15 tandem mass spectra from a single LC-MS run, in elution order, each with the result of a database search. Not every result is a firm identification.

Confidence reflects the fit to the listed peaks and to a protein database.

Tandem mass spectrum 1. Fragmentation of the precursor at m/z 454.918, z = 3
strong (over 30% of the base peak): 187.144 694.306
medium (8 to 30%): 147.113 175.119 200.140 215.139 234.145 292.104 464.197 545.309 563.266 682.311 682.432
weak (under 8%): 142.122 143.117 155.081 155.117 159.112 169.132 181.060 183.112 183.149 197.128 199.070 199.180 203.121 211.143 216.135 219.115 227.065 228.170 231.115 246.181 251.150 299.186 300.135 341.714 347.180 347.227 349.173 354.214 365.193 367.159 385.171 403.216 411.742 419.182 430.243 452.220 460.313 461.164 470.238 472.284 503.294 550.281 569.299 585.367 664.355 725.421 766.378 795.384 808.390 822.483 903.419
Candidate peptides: {"[-18.0106]-EDSVKPGAHLTVK": "leaning"}
Marked peaks: 147.113 is y1 | 199.070 is a2 | 227.065 is b2 | 228.170 is y2-H2O | 246.181 is y2 | 299.186 is y5++ | 347.227 is y3 | 354.214 is y7-H2O++ | 411.742 is y8++ | 452.220 is b9++ | 460.313 is y4 | 550.281 is b11-H2O++ | 725.421 is y7 | 766.378 is b8 | 822.483 is y8 | 903.419 is b9

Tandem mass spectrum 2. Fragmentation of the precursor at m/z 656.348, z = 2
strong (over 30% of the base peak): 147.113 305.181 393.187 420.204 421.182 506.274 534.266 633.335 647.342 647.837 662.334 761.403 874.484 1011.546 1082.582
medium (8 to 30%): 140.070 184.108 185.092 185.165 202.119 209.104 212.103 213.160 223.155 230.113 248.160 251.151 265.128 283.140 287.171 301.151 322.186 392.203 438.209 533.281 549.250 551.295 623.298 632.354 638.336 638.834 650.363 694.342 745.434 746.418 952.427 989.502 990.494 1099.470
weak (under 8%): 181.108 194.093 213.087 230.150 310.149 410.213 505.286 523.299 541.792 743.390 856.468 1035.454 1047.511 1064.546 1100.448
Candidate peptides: {"QTAHIVLEDGTK": "confident"}
Intensity explained: 86%
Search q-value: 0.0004
Termini: one end was not made by the enzyme
Residues the ladder does not order: Q1-T2
Marked peaks: 147.113 is y1 | 181.108 is internal AH-CO | 185.165 is internal IV-CO | 202.119 is a2 | 209.104 is internal AH | 212.103 is b2-H2O | 213.087 is b2-NH3 | 213.160 is internal IV | 223.155 is internal HI-CO | 230.113 is b2 | 230.150 is y2-H2O | 248.160 is y2 | 251.151 is internal HI | 283.140 is b3-H2O | 287.171 is y3-H2O | 301.151 is b3 | 305.181 is y3 | 310.149 is internal TAH | 322.186 is internal AHI | 410.213 is a4 | 420.204 is y4 | 421.182 is b4-NH3 | 438.209 is b4 | 506.274 is y9++ | 523.299 is a5 | 533.281 is b5-H2O | 534.266 is b5-NH3 | 541.792 is y10++ | 549.250 is y5 | 551.295 is b5 | 632.354 is b6-H2O | 633.335 is b6-NH3 | 647.342 is prec-H2O++ | 647.837 is prec-NH3++ | 650.363 is b6 | 662.334 is y6 | 743.390 is y7-H2O | 745.434 is b7-H2O | 746.418 is b7-NH3 | 761.403 is y7 | 856.468 is y8-H2O | 874.484 is y8 | 989.502 is b9-H2O | 990.494 is b9-NH3 | 1011.546 is y9 | 1047.511 is b10-NH3 | 1082.582 is y10

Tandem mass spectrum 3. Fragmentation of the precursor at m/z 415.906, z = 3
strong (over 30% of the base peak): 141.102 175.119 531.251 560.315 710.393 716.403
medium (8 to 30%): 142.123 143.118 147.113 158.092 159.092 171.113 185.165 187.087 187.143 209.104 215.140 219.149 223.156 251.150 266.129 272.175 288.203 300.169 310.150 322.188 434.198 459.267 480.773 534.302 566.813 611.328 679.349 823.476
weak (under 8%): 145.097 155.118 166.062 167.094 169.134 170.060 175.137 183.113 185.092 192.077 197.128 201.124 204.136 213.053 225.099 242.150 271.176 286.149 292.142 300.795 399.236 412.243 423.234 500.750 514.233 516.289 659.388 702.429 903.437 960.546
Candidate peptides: {"ITAHLVH[+57.0215]ELR": "leaning"}
Marked peaks: 158.092 is y1-NH3 | 175.119 is y1 | 187.143 is a2 | 197.128 is b2-H2O | 215.140 is b2 | 271.176 is y2-NH3 | 288.203 is y2 | 292.142 is internal TAH-H2O | 310.150 is internal TAH | 322.188 is internal AHL | 399.236 is y3-H2O | 412.243 is y6++ | 423.234 is b4 | 480.773 is y7++ | 516.289 is y8++ | 566.813 is y9++ | 611.328 is y4 | 710.393 is y5 | 823.476 is y6 | 960.546 is y7

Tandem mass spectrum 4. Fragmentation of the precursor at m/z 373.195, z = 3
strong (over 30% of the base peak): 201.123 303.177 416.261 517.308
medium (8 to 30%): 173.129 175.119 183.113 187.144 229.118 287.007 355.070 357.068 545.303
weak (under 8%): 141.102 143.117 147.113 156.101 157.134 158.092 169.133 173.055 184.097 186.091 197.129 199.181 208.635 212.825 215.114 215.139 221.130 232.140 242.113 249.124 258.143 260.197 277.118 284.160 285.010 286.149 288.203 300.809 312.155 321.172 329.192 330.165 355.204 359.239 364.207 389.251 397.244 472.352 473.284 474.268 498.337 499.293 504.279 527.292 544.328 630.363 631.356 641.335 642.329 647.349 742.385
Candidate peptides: {"FEVTHDITR": "fairly confident"}
Intensity explained: 10%
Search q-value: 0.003
Termini: one end was not made by the enzyme
Residues the ladder does not order: F1-E2, I7-T8
Marked peaks: 158.092 is y1-NH3 | 175.119 is y1 | 249.124 is a2 | 277.118 is b2 | 321.172 is y5++ | 389.251 is y3 | 504.279 is y4 | 641.335 is y5 | 742.385 is y6

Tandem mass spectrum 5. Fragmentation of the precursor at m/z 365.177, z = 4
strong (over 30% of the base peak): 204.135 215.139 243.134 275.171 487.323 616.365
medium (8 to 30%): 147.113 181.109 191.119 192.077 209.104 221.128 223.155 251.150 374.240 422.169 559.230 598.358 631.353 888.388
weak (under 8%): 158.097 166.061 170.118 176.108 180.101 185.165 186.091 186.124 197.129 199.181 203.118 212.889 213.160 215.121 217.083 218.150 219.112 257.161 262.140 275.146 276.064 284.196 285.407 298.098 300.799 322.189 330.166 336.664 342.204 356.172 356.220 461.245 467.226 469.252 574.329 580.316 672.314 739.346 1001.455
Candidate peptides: {"TFAHLSELHC[+57.0215]DK": "fairly confident"}
Intensity explained: 13%
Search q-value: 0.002
Termini: one end was not made by the enzyme
Residues the ladder does not order: T1-L5, S6-E7
Marked peaks: 147.113 is y1 | 221.128 is a2 | 262.140 is y2 | 336.664 is y5++ | 422.169 is y3 | 559.230 is y4 | 672.314 is y5 | 888.388 is y7

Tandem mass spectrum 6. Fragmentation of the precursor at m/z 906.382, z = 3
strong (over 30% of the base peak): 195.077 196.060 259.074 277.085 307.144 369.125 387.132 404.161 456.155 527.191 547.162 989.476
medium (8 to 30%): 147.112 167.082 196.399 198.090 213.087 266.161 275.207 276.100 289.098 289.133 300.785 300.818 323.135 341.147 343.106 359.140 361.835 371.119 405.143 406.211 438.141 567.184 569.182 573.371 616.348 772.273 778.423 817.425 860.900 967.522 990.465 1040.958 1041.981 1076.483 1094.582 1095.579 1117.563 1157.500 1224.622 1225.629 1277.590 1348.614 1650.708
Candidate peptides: {"EM[+15.9949]QC[+57.0215]AGTSDGSIDAC[+57.0215]KGDSGGPLVC[+57.0215]K as its M+1 isotope": "confident"}
Intensity explained: 47%
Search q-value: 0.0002
Residues the ladder does not order: E1-M2, G6-D9, G10-A14, G17-D18, S19-G21, P22-L23
Marked peaks: 147.112 is y1 | 213.087 is b2-CH4SO | 259.074 is b2-H2O | 276.100 is internal M[+15.9949]Q | 277.085 is b2 | 289.098 is internal QC[+57.0215] | 289.133 is y2-H2O | 307.144 is y2 | 341.147 is b3-CH4SO | 387.132 is b3-H2O | 405.143 is b3 | 406.211 is y3 | 547.162 is b4-H2O | 616.348 is y5 | 817.425 is y8 | 860.900 is y17++ | 989.476 is y10 | 1040.958 is y21++ | 1076.483 is y22++ | 1117.563 is y11 | 1277.590 is y12

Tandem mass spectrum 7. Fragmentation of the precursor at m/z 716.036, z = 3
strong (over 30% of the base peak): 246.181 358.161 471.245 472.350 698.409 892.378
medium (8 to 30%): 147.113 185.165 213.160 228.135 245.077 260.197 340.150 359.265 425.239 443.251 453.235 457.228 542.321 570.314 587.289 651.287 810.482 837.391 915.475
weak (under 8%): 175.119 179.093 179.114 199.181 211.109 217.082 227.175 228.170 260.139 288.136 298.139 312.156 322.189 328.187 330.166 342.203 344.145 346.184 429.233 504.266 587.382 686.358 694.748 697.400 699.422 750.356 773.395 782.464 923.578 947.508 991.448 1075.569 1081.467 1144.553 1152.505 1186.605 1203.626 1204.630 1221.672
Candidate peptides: {"IVANGK[+57.0215]GILAADESVGTM[+15.9949]GNR": "doubtful"}
Marked peaks: 175.119 is y1 | 185.165 is a2 | 213.160 is b2 | 346.184 is y3 | 587.289 is y6-CH4SO | 651.287 is y6 | 686.358 is y7-CH4SO | 697.400 is b7 | 750.356 is y7 | 773.395 is y8-CH4SO | 810.482 is b8 | 837.391 is y8 | 923.578 is b9 | 1081.467 is y10 | 1152.505 is y11

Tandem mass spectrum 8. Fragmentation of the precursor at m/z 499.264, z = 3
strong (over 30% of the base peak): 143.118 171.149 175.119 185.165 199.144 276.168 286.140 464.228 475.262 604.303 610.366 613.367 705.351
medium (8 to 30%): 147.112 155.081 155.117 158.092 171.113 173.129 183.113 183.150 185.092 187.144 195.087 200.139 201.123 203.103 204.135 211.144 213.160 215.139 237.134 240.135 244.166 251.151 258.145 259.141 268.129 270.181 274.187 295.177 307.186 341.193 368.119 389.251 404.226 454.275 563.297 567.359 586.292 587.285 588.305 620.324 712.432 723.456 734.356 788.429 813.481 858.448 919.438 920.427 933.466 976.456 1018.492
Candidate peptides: {"NLLHVTD[-18.0106]TGVGMTR": "tentative", "NLLHVTDT[-18.0106]GVGMTR": "doubtful", "NLLHVT[-18.0106]DTGVGMTR": "doubtful"}
The site of the modification is ambiguous.
Marked peaks, taking the likeliest candidate: 158.092 is y1-NH3 | 175.119 is y1 | 200.139 is a2 | 240.135 is internal TGV-H2O | 258.145 is internal TGV | 259.141 is y2-NH3 | 276.168 is y2 | 464.228 is y4 | 563.297 is y5 | 620.324 is y6 | 858.448 is b8-H2O | 919.438 is y9 | 933.466 is b9 | 1018.492 is y10

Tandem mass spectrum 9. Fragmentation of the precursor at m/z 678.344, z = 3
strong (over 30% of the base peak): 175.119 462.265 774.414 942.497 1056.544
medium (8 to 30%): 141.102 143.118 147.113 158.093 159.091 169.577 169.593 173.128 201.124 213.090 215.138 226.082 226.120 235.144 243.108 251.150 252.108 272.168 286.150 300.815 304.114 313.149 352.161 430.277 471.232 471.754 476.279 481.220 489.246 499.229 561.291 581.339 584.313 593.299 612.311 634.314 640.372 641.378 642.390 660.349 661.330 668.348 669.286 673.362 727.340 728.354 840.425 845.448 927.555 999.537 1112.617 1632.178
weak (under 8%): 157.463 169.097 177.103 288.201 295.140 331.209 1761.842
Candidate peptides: {"SD[-18.0106]KWIDIHNPATNEVVGR": "leaning", "S[-18.0106]DKWIDIHNPATNEVVGR": "doubtful"}
The site of the modification is ambiguous.
Marked peaks, taking the likeliest candidate: 158.093 is y1-NH3 | 159.091 is immonium W | 175.119 is y1 | 295.140 is b3-H2O | 313.149 is b3 | 331.209 is y3 | 430.277 is y4 | 471.232 is a4 | 471.754 is y9++ | 481.220 is b4-H2O | 489.246 is b8++ | 499.229 is b4 | 612.311 is b5 | 673.362 is y6 | 727.340 is b6 | 774.414 is y7 | 840.425 is b7 | 845.448 is y8 | 942.497 is y9 | 1056.544 is y10

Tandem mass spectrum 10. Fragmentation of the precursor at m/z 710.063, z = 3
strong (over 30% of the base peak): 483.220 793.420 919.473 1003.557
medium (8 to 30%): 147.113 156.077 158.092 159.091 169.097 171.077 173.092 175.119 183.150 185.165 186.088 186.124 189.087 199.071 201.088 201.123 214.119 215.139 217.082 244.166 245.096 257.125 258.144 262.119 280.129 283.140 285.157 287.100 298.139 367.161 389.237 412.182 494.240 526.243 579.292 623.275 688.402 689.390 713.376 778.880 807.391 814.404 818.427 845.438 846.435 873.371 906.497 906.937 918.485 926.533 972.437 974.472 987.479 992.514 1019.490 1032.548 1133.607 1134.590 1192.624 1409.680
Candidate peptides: {"AEN[+0.9840]GKLVINGKPITIFQER": "leaning", "AENGKLVIN[+0.9840]GKPITIFQER": "doubtful"}
The site of the modification is ambiguous.
Marked peaks, taking the likeliest candidate: 158.092 is y1-NH3 | 173.092 is a2 | 175.119 is y1 | 201.088 is b2 | 285.157 is internal ING | 483.220 is b5-H2O | 579.292 is y4 | 713.376 is b7 | 793.420 is y6 | 906.497 is y7 | 1003.557 is y8

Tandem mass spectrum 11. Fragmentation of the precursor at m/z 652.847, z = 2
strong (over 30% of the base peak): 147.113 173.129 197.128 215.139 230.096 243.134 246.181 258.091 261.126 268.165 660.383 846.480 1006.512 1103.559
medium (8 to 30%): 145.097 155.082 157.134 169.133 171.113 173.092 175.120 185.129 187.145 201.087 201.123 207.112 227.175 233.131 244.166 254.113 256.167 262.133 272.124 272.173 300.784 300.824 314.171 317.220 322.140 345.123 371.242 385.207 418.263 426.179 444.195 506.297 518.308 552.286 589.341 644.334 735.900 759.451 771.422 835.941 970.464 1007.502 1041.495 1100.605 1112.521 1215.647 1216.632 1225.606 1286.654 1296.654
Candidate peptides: {"SIPC[+57.0215]SVAAFVPR as its M+1 isotope": "confident"}
Intensity explained: 34%
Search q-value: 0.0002
Residues the ladder does not order: none
Marked peaks: 173.129 is a2 | 175.120 is y1 | 201.123 is b2 | 272.173 is y2 | 345.123 is internal PC[+57.0215]S | 371.242 is y3 | 518.308 is y4 | 552.286 is y10++ | 589.341 is y5 | 660.383 is y6 | 759.451 is y7 | 846.480 is y8 | 1006.512 is y9 | 1103.559 is y10 | 1216.632 is y11

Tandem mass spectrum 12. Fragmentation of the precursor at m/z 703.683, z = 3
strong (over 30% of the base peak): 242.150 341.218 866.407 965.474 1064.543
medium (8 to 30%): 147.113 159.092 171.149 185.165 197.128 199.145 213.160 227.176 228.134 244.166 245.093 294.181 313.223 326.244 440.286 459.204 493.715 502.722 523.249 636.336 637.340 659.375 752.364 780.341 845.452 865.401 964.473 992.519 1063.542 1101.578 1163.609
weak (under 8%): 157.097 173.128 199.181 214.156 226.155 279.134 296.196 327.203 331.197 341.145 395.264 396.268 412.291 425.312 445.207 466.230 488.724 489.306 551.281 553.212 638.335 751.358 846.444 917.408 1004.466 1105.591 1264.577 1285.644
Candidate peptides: {"FN[-17.0265]GGGHINHSIFWTNLSPK": "leaning", "FNGGGHIN[-17.0265]HSIFWTNLSPK": "doubtful"}
The site of the modification is ambiguous.
Marked peaks, taking the likeliest candidate: 147.113 is y1 | 157.097 is y3-H2O++ | 159.092 is immonium W | 226.155 is y2-H2O | 244.166 is y2 | 245.093 is b2 | 331.197 is y3 | 459.204 is b9++ | 493.715 is b10-H2O++ | 502.722 is b10++ | 553.212 is b6 | 659.375 is y6 | 780.341 is b8 | 845.452 is y7 | 917.408 is b9 | 992.519 is y8 | 1105.591 is y9 | 1264.577 is b12

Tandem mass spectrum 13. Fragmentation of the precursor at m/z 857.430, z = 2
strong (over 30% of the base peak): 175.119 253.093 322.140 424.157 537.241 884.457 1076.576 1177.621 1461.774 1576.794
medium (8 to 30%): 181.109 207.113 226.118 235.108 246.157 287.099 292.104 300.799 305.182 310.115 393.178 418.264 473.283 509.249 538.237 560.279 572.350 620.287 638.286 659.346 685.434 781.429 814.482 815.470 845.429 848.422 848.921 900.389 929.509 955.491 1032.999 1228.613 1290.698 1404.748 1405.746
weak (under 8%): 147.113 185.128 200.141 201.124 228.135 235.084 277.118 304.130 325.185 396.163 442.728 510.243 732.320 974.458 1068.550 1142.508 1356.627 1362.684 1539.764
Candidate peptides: {"HN[+0.9840]GNITFDEIVNIAR": "confident"}
Intensity explained: 63%
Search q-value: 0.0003
Residues the ladder does not order: N12-I13
Marked peaks: 175.119 is y1 | 185.128 is internal IA | 200.141 is internal NI-CO | 228.135 is internal NI | 235.084 is b2-H2O | 246.157 is y2 | 253.093 is b2 | 287.099 is internal N[+0.9840]GN | 292.104 is b3-H2O | 310.115 is b3 | 393.178 is b7++ | 396.163 is a4 | 424.157 is b4 | 473.283 is y4 | 509.249 is a5 | 537.241 is b5 | 572.350 is y5 | 620.287 is b6-H2O | 638.286 is b6 | 685.434 is y6 | 814.482 is y7 | 848.422 is prec-H2O++ | 848.921 is prec-NH3++ | 900.389 is b8 | 929.509 is y8 | 1076.576 is y9 | 1142.508 is b10 | 1177.621 is y10 | 1290.698 is y11 | 1404.748 is y12 | 1405.746 is y12 iso1 | 1461.774 is y13 | 1539.764 is b14 | 1576.794 is y14

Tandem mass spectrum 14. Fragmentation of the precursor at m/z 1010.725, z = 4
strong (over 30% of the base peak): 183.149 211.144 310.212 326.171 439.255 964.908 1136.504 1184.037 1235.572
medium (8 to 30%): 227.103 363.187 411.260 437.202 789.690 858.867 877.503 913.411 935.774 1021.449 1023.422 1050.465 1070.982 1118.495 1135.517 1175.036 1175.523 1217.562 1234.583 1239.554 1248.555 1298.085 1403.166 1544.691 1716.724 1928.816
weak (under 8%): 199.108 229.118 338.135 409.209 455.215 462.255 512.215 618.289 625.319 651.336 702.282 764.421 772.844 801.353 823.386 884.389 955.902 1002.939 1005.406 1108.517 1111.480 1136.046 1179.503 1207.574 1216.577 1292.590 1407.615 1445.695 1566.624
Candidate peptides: {"YASIC[+57.0215]QQN[+0.9840]GLVPIVEPEVLPDGDHDLEHC[+57.0215]QYVSEK": "leaning", "YASIC[+57.0215]Q[+0.9840]QNGLVPIVEPEVLPDGDHDLEHC[+57.0215]QYVSEK": "doubtful", "YASIC[+57.0215]QQ[+0.9840]NGLVPIVEPEVLPDGDHDLEHC[+57.0215]QYVSEK": "doubtful"}
The site of the modification is ambiguous.
Marked peaks, taking the likeliest candidate: 183.149 is internal PI-CO | 199.108 is internal EP-CO | 211.144 is internal PI | 227.103 is internal EP | 229.118 is internal VE | 310.212 is internal LVP | 326.171 is internal VEP | 363.187 is y3 | 439.255 is internal PIVE | 455.215 is internal VEPE | 462.255 is y4 | 625.319 is y5 | 651.336 is internal PEVLPD | 772.844 is y12++ | 789.690 is y20+++ | 858.867 is y14++ | 913.411 is y7 | 935.774 is y24+++ | 955.902 is y16-H2O++ | 964.908 is y16++ | 1005.406 is b9-H2O | 1021.449 is y17++ | 1023.422 is b9 | 1050.465 is y8 | 1070.982 is y18++ | 1118.495 is b10-H2O | 1135.517 is y19++ | 1136.504 is b10 | 1175.036 is y20-H2O++ | 1175.523 is y20-NH3++ | 1179.503 is y9 | 1184.037 is y20++ | 1207.574 is a11 | 1217.562 is b11-H2O | 1235.572 is b11 | 1239.554 is y21-H2O++ | 1248.555 is y21++ | 1292.590 is y10 | 1298.085 is y22++ | 1403.166 is y24++ | 1407.615 is y11 | 1445.695 is b13 | 1544.691 is y12 | 1716.724 is y14 | 1928.816 is y16

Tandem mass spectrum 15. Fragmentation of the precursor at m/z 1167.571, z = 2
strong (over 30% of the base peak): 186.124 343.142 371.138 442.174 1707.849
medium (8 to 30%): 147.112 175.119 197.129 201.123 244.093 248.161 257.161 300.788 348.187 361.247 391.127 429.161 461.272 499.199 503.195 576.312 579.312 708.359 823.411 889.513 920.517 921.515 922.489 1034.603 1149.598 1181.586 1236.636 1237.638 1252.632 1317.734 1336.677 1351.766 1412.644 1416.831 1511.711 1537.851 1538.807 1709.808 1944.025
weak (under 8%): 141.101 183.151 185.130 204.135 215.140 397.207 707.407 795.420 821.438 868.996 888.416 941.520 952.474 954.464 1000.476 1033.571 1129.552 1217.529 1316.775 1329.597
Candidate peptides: {"C[+57.0215]N[-17.0265]LAGKPVVC[+57.0215]ATQMLESMITK": "leaning"}
Marked peaks: 147.112 is y1 | 185.130 is internal LA | 186.124 is internal GK | 197.129 is internal PV | 215.140 is internal IT | 248.161 is y2 | 257.161 is internal AGK | 343.142 is a3 | 361.247 is y3 | 371.138 is b3 | 442.174 is b4 | 499.199 is b5 | 579.312 is y5 | 708.359 is y6 | 795.420 is a8 | 821.438 is y7 | 823.411 is b8 | 922.489 is b9 | 952.474 is y8 | 1181.586 is y10 | 1252.632 is y11 | 1412.644 is y12 | 1511.711 is y13 | 1707.849 is y15

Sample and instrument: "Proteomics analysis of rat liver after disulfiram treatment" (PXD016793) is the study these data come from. The sample was taken from Rattus norvegicus. Recorded for this sample: strain: Sprague-Dawley; material: liver; treatment: none (standard diet alone); dose: 0 mg/kg body weight; medium: standard diet; time: 12 weeks. The enzyme used for digestion was trypsin. Instrument = Q Exactive; fragmentation = HCD.